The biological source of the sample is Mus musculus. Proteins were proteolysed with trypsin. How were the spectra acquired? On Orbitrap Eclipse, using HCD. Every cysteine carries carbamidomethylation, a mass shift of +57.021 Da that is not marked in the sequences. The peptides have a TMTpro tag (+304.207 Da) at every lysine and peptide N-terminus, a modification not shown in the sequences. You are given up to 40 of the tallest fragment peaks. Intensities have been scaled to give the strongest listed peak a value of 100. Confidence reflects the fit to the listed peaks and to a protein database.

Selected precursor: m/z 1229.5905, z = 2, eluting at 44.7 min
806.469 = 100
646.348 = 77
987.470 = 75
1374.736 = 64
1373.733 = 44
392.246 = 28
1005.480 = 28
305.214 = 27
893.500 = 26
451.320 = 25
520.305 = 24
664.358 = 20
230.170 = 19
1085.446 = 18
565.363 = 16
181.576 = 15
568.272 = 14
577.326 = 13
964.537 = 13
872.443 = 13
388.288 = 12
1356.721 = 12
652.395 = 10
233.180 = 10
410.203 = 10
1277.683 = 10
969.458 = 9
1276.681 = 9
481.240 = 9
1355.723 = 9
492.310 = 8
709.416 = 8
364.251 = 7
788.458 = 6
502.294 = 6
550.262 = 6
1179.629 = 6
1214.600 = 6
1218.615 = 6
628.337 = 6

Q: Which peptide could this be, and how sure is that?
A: SQGS[Phospho]PEDPPSQASPGSNK
Match probability: 99%
Other contenders: nothing close

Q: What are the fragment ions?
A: y1 +K (451.32), y2 +N (565.36), y3 +S (652.40), y4 +G (709.42), y5 +P (806.47), y6 +S (893.50), y7 +A (964.54), y9 +SQ (1179.63), y10 +P (1276.68), y11 +P (1373.73), b1 +S (392.25), b2 +Q (520.31), b3 +G (577.33), b7 (1085.45), y5-H2O (788.46), y11-H2O (1355.72), b2-H2O (502.29), b4-H3PO4 (646.35), b6-H3PO4 (872.44), b7-H3PO4 (987.47), a1 (364.25), a2 (492.31), int. PPSQ (410.20), int. PPSQA (481.24), int. PPSQAS (568.27), whole tag (305.21), y10 isotope (1277.68), y11-H2O isotope (1356.72), y11 isotope (1374.74)

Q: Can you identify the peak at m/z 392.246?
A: For m/z 392.246, the assignment is b1: the first residue (S), charge 1+.

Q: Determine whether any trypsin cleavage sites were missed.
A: None.